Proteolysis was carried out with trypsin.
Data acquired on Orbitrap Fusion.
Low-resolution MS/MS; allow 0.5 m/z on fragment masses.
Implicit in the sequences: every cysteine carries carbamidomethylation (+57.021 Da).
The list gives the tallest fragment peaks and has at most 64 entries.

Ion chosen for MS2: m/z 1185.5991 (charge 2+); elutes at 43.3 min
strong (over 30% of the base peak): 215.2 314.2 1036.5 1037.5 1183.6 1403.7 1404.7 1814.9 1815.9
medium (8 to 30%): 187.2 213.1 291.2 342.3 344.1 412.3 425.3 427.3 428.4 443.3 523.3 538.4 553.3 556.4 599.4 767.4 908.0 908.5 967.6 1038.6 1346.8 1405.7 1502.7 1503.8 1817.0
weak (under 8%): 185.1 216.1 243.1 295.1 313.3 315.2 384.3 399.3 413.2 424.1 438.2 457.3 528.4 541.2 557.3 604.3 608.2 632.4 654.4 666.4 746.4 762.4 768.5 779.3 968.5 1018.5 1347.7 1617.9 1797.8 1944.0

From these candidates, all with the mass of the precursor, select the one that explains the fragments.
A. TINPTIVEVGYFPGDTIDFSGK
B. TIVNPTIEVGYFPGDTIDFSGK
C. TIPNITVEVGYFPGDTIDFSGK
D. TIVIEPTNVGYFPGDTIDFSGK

Answer: D
How many b and y ions does each candidate match? 12 for A, 14 for B, 12 for C and 18 for D.

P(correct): 0.99
Matched peaks:
1036.5: y10
314.2: b3
1403.7: y13
1037.5: y10+i
1404.7: y13+i
1183.6: y11
215.2: b2
1815.9: y17+i
1814.9: y17
908.0: y17^2
187.2: a2 or y2-NH3
427.3: b4
553.3: y5
538.4: b5-H2O
291.2: y3
767.4: y7
967.6: b9
1346.8: y12
556.4: b5
1503.8: y14+i
1502.7: y14
1018.5: y10-H2O
438.2: y4
528.4: a5
1944.0: y18
968.5: b9+i
1347.7: y12+i
1797.8: y17-NH3
666.4: y6
768.5: y7+i
399.3: a4